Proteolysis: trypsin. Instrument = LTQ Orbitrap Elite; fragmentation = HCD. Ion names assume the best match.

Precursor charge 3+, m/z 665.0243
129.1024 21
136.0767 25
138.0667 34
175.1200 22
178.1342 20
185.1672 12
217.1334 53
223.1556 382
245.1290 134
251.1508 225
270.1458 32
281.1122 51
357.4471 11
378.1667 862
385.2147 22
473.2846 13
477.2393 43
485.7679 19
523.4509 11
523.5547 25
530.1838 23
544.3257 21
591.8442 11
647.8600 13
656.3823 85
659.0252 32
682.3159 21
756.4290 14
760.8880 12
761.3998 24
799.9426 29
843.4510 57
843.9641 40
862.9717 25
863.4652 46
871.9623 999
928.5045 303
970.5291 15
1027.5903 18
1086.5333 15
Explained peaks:
mz,ion
175.1200,y1+
223.1556,a2+
251.1508,b2+
473.2846,y5+
544.3257,y6+
647.8600,y12-NH3++
656.3823,y12++
659.0252,p-H2O+++
682.3159,b7+
756.4290,y14++
760.8880,b14++
799.9426,y15++
843.4510,y16++
871.9623,y17++
928.5045,y18++
1027.5903,y10+
Interpretation: HIGSSAEQRQELLAAVGAR (prob. 0.99)
Molecular formula: C83H141N29O28
Theoretical neutral mass: 1992.0501 Da
Error: +0.5 ppm
Share of listed intensity explained: 59%
Cleavages seen: 10 of 18
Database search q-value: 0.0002